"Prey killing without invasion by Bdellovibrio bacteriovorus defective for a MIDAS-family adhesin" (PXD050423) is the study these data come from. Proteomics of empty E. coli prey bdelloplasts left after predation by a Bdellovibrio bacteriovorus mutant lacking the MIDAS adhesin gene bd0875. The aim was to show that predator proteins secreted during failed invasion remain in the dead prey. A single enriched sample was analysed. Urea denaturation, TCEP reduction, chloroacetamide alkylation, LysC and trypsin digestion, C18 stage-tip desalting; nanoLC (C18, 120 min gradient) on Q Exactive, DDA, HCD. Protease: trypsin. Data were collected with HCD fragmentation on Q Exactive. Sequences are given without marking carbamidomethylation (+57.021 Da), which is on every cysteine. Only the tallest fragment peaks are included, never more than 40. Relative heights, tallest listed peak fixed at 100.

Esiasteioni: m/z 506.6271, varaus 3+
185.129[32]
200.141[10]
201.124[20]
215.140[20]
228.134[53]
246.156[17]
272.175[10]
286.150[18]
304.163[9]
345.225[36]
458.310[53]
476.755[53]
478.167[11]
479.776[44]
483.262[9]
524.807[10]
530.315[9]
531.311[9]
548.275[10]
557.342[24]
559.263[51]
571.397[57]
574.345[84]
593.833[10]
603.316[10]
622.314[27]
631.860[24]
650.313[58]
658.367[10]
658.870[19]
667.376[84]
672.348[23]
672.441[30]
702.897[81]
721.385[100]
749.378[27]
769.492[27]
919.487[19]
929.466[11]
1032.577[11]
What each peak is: no ion series assigned
Sequence: no confident match